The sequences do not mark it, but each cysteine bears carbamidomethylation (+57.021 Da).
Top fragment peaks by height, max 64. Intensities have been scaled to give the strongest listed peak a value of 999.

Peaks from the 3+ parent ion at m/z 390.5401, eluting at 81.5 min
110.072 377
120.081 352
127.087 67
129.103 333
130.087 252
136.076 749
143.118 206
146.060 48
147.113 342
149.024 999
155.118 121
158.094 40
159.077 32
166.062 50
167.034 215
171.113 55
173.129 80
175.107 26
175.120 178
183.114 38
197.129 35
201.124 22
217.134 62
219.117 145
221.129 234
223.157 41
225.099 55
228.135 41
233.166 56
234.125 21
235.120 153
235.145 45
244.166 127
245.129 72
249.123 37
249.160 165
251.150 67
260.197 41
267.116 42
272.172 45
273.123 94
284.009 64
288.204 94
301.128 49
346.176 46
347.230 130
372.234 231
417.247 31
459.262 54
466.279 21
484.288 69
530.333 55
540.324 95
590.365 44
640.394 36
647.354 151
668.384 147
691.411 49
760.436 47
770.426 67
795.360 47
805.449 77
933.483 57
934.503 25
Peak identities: 147.113 = y1; 260.197 = y2; 347.230 = y3; 484.288 = y4; 647.354 = y5; 760.436 = y6; 129.103 = y1-H2O; 130.087 = y1-NH3; 466.279 = y4-H2O; 183.114 = b2-CH4SO; 346.176 = b3-CH4SO; 459.262 = b4-CH4SO; 219.117 = a2; 110.072 = H immonium; 136.076 = Y immonium
Assignment: M[Oxidation]VYIYHSLK 99%
Theoretical neutral mass: 1168.5951 Da; Intensity explained: 36%; Bonds covered: 6 of 8; From protein: Ribosomal oxygenase 2 (RIOX2, Q8IUF8); Residues: 390-398; Species: Homo sapiens; Observed mass: 1168.598 Da

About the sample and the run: The sample under study is from Homo sapiens. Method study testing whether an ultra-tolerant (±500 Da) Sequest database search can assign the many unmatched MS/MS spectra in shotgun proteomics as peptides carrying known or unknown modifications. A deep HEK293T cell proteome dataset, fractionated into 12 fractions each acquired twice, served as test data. Sample details: strain: HEK293T; material: cells; method: Q Exactive, data-dependent MS/MS. Proteins were proteolysed with trypsin. The method of fragmentation was HCD.